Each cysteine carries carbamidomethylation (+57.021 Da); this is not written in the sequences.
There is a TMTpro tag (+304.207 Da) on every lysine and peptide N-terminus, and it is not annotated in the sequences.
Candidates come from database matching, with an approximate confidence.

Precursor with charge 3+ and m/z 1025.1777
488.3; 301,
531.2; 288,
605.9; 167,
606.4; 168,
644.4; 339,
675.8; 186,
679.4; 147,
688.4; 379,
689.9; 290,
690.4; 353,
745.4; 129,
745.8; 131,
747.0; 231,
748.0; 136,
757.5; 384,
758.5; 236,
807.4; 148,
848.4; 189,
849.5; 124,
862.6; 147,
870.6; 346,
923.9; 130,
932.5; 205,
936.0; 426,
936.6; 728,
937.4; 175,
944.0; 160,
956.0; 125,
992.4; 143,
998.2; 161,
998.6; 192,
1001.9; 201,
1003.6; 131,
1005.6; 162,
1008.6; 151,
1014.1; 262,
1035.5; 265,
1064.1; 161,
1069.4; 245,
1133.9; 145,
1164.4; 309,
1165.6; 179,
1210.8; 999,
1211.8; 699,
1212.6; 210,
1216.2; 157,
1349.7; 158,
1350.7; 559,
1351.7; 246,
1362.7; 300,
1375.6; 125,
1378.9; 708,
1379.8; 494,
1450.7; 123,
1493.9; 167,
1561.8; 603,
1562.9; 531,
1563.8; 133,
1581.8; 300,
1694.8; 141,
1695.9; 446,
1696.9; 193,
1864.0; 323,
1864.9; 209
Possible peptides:
  DCVGAEVEN[Deamidated]ACANPAPGSVILLENLR: 90%
PTMs: deamidation on N9
Chemical formula: C123[13C]7H214N34[15N]2O45S2
Matched intensity: 58%
Bond coverage: 13 of 25
Precursor neutral mass: 3072.511 Da
Fragment assignments:
488.3; 301 <?>,
531.2; 288 <y4>,
605.9; 167 <y11 2+>,
606.4; 168 <?>,
644.4; 339 <y5>,
675.8; 186 <b10 2+>,
679.4; 147 <b3>,
688.4; 379 <?>,
689.9; 290 <?>,
690.4; 353 <y13 2+>,
745.4; 129 <?>,
745.8; 131 <?>,
747.0; 231 <y14 2+>,
748.0; 136 <?>,
757.5; 384 <y6>,
758.5; 236 <y6 isotope>,
807.4; 148 <b5>,
848.4; 189 <b13 2+>,
849.5; 124 <?>,
862.6; 147 <y16 2+>,
870.6; 346 <y7>,
923.9; 130 <?>,
932.5; 205 <b15 2+>,
936.0; 426 <?>,
936.6; 728 <b6>,
937.4; 175 <b6 isotope>,
944.0; 160 <?>,
956.0; 125 <y18 2+>,
992.4; 143 <?>,
998.2; 161 <?>,
998.6; 192 <?>,
1001.9; 201 <?>,
1003.6; 131 <?>,
1005.6; 162 <?>,
1008.6; 151 <?>,
1014.1; 262 <?>,
1035.5; 265 <b7>,
1064.1; 161 <?>,
1069.4; 245 <y20 2+>,
1133.9; 145 <?>,
1164.4; 309 <?>,
1165.6; 179 <?>,
1210.8; 999 <y11>,
1211.8; 699 <y11 isotope>,
1212.6; 210 <?>,
1216.2; 157 <?>,
1349.7; 158 <?>,
1350.7; 559 <b10>,
1351.7; 246 <b10 isotope>,
1362.7; 300 <?>,
1375.6; 125 <?>,
1378.9; 708 <y13>,
1379.8; 494 <y13 isotope>,
1450.7; 123 <?>,
1493.9; 167 <?>,
1561.8; 603 <?>,
1562.9; 531 <?>,
1563.8; 133 <?>,
1581.8; 300 <b12>,
1694.8; 141 <?>,
1695.9; 446 <b13>,
1696.9; 193 <b13 isotope>,
1864.0; 323 <b15>,
1864.9; 209 <b15 isotope>

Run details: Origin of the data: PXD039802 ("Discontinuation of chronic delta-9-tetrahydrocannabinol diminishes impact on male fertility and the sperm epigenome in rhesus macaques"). Organism(s): Macaca mulatta. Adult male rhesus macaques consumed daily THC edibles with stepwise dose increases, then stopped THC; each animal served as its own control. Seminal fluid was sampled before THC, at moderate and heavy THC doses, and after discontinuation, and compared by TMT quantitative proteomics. Conditions of this sample: run type: fraction series; material: seminal fluid; mixed conditions: pre-THC, moderate THC, heavy THC and post-discontinuation samples plus pooled reference. Protein digestion was performed with trypsin. Instrument of acquisition: Orbitrap Fusion. The fragment scans are low resolution (about ±0.5 m/z).